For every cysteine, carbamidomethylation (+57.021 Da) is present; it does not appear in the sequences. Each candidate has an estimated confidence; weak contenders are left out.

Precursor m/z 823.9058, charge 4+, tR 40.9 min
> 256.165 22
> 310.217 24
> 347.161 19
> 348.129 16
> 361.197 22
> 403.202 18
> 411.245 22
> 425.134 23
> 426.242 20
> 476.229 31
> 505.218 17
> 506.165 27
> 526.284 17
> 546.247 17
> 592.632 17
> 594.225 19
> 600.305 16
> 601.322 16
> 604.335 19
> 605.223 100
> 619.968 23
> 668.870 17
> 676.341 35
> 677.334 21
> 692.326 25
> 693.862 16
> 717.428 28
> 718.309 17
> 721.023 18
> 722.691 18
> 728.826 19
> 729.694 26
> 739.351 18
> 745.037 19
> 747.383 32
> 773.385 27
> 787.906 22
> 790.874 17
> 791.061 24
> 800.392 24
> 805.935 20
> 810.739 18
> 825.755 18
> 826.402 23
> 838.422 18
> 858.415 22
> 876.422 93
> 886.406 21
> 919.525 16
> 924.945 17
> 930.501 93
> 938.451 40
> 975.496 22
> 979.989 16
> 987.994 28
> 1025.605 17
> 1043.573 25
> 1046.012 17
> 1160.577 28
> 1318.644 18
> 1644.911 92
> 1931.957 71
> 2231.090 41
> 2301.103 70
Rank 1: ASWGDHPVGRPILGSDETVNAASVEALSDWR [90%]
Theoretical neutral mass: 3291.5909 Da; Mass error: +1.0 ppm; Intensity explained: 30%; Cleavages seen: 11 of 30; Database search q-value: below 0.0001; Precursor neutral mass: 3291.594 Da
Fragment assignments: 361.197 (y_2); 476.229 (y_3); 676.341 (y_5); 747.383 (y_6); 876.422 (y_7); 975.496 (y_8); 1318.644 (y_12); 1160.577 (b_11); 693.862 (b_13 2+); 938.451 (b_18 2+); 987.994 (b_19 2+); 2231.090 (b_22); 773.385 (b_23 3+); 858.415 (y_7-H2O); 2301.103 (b_23-NH3)

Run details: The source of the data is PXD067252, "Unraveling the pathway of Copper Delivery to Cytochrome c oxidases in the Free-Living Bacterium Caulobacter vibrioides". Organism of origin: Caulobacter vibrioides NA1000. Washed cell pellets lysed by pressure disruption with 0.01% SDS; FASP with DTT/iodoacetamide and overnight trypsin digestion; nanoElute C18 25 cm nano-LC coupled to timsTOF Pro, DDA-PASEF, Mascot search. Conditions of this sample: strain: NA1000; material: whole cells. The protease here was trypsin. Note that the instrument was timsTOF Pro.